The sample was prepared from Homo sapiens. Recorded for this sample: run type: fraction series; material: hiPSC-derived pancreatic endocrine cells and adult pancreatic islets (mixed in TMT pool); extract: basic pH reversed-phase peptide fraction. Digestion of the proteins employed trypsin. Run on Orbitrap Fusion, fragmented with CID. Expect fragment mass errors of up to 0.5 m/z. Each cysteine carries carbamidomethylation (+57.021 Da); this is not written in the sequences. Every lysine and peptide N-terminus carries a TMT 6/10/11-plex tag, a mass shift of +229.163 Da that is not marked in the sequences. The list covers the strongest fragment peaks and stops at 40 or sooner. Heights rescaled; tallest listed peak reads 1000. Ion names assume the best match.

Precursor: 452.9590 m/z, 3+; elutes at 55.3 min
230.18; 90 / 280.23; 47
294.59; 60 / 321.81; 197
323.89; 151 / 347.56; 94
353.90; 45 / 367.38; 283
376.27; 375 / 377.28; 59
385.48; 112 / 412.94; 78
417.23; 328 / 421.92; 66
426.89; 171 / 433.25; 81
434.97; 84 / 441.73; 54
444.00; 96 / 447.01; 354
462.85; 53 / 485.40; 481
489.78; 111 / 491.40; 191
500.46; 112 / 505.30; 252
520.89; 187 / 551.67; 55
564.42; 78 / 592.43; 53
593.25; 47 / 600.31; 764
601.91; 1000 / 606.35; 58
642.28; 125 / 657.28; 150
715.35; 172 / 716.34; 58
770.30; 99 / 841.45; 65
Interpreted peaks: 376.27 is y1, 505.30 is y2, 715.35 is y4, 642.28 is b3, 321.81 is b3++, 426.89 is b5++, 491.40 is b6++, 447.01 is prec-H2O+++, 377.28 is y1 isotope, 716.34 is y4 isotope
ID: LLWLPEK [0.75] or LIEGLPEK [0.15]
Observed mass: 1355.855 Da